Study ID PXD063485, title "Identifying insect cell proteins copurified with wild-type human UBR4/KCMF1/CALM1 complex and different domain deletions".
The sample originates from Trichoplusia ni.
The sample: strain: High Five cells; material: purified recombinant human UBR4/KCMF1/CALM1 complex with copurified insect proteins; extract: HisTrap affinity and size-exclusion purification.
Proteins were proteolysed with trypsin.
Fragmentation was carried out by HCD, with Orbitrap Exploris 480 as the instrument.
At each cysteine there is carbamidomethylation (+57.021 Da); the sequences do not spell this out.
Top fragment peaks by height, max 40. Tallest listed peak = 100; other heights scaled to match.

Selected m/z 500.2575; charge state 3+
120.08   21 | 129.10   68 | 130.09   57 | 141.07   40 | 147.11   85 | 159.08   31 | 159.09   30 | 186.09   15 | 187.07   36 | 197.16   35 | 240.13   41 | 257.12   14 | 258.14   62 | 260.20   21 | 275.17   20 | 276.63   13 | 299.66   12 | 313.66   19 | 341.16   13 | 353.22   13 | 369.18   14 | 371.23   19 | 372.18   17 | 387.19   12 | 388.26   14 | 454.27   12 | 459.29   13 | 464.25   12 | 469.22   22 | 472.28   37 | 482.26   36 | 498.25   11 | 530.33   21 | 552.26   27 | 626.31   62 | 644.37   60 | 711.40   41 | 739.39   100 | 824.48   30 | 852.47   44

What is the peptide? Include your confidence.
ADPGWQTVNAALQK
ID confidence: confident, 99%

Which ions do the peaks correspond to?
147.11: y1
275.17: y2
388.26: y3
459.29: y4
530.33: y5
644.37: y6
187.07: b2
129.10: y1-H2O
130.09: y1-NH3
258.14: y2-NH3
371.23: y3-NH3
159.08: a2
257.12: internal-NAA
341.16: internal-PGW
469.22: internal-PGWQ
159.09: imm(W)

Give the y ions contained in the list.
y1, y2, y3, y4, y5 and y6.

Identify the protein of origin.
Protein PTCD3 homolog, mitochondrial-like (LOC113508484, A0A7E5X4M0), residues 581 to 594.

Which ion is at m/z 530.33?
What appears at m/z 530.33 is y5, namely the last 5 residues (AALQK), charge 1+.

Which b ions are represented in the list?
b2.